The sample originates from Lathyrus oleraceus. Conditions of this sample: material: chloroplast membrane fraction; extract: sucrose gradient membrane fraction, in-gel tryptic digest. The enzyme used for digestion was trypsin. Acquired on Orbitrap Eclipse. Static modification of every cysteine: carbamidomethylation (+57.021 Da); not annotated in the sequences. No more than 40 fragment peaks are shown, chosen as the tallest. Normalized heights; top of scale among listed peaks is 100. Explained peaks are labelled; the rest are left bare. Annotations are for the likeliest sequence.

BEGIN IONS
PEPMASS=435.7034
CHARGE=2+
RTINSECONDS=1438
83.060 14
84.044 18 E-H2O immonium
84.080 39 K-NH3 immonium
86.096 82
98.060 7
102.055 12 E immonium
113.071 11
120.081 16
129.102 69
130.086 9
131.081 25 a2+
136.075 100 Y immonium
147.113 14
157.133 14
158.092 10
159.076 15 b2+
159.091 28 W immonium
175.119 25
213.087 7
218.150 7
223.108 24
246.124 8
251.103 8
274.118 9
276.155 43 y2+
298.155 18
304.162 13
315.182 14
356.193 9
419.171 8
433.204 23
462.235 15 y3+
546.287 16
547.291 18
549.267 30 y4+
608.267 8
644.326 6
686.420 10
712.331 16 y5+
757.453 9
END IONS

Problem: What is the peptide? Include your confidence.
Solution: ASYSWKE (0.98)